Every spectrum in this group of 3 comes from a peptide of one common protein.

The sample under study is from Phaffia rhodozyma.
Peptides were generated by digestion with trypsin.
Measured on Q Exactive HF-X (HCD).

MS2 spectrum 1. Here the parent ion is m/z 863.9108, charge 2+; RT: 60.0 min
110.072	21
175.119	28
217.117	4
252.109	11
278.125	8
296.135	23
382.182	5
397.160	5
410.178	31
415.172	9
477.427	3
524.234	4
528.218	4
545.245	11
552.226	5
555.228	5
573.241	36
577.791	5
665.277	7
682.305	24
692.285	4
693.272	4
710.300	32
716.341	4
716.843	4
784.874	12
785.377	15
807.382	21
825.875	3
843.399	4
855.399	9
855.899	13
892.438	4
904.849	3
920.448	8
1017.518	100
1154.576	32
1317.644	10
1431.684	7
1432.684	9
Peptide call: SAHNYHPLPIC(cam)FDR
P(correct): 0.99
Ions assigned:
110.072	21	Imm-H
175.119	28	y1
217.117	4	n/a
252.109	11	HN internal
278.125	8	b3-H2O
296.135	23	b3
382.182	5	a4
397.160	5	n/a
410.178	31	b4
415.172	9	HNY internal
477.427	3	n/a
524.234	4	n/a
528.218	4	n/a
545.245	11	a5
552.226	5	n/a
555.228	5	b5-H2O
573.241	36	b5
577.791	5	y9^2
665.277	7	n/a
682.305	24	a6
692.285	4	b6-H2O
693.272	4	b6-NH3
710.300	32	b6
716.341	4	y11^2
716.843	4	y11^2 iso1
784.874	12	y12^2
785.377	15	y12^2 iso1
807.382	21	y6
825.875	3	n/a
843.399	4	n/a
855.399	9	parent-NH3^2
855.899	13	parent-NH3^2 iso1
892.438	4	n/a
904.849	3	n/a
920.448	8	n/a
1017.518	100	y8
1154.576	32	y9
1317.644	10	y10
1431.684	7	y11
1432.684	9	y11 iso1

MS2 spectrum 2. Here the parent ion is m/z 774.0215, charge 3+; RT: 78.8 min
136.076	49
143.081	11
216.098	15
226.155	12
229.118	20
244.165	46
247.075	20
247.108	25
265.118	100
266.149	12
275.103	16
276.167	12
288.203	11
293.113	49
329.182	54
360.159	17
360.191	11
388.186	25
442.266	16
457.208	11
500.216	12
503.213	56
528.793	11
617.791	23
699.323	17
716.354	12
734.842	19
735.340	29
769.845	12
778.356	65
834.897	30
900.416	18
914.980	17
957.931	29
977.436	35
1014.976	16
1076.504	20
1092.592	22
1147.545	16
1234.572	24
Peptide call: EYIDMLSAYSAVNQGHC(cam)HPK
P(correct): 0.99
Ions assigned:
136.076	49	Imm-Y
143.081	11	n/a
216.098	15	n/a
226.155	12	y2-H2O
229.118	20	ID internal
244.165	46	y2
247.075	20	DM internal
247.108	25	n/a
265.118	100	a2
266.149	12	n/a
275.103	16	b2-H2O
276.167	12	n/a
288.203	11	n/a
293.113	49	b2
329.182	54	n/a
360.159	17	IDM internal
360.191	11	n/a
388.186	25	b3-H2O
442.266	16	n/a
457.208	11	n/a
500.216	12	n/a
503.213	56	b4-H2O
528.793	11	n/a
617.791	23	y11^2
699.323	17	y12^2
716.354	12	n/a
734.842	19	y13^2
735.340	29	y6
769.845	12	y14-NH3^2
778.356	65	y14^2
834.897	30	y15^2
900.416	18	y16^2
914.980	17	n/a
957.931	29	y17^2
977.436	35	y8
1014.976	16	n/a
1076.504	20	y9
1092.592	22	n/a
1147.545	16	y10
1234.572	24	y11

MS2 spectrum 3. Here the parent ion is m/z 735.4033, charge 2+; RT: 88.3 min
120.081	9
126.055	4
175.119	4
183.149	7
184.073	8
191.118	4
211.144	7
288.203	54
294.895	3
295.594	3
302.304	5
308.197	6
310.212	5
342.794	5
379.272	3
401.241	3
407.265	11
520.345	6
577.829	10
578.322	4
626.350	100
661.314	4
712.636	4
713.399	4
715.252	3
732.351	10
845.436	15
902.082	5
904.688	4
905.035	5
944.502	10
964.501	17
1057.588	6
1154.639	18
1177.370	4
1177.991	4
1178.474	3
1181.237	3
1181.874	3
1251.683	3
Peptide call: FAPPLVIAEEDLR
P(correct): 0.99
Ions assigned:
120.081	9	Imm-F
126.055	4	n/a
175.119	4	y1
183.149	7	PL-CO internal
184.073	8	n/a
191.118	4	a2
211.144	7	PL internal
288.203	54	y2
294.895	3	n/a
295.594	3	n/a
302.304	5	n/a
308.197	6	PPL internal
310.212	5	PLV internal
342.794	5	n/a
379.272	3	n/a
401.241	3	n/a
407.265	11	PPLV internal
520.345	6	PPLVI internal
577.829	10	y10^2
578.322	4	n/a
626.350	100	y11^2
661.314	4	y5
712.636	4	n/a
713.399	4	n/a
715.252	3	n/a
732.351	10	y6
845.436	15	y7
902.082	5	n/a
904.688	4	n/a
905.035	5	n/a
944.502	10	y8
964.501	17	n/a
1057.588	6	y9
1154.639	18	y10
1177.370	4	n/a
1177.991	4	n/a
1178.474	3	n/a
1181.237	3	n/a
1181.874	3	n/a
1251.683	3	y11

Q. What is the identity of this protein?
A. Ornithine aminotransferase (A0A0F7SRA4).

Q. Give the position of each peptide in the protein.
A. SAHNYHPLPICFDR (21-34), EYIDMLSAYSAVNQGHCHPK (47-66), FAPPLVIAEEDLR (403-415).

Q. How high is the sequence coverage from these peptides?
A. 47 of 450 residues; coverage 10%.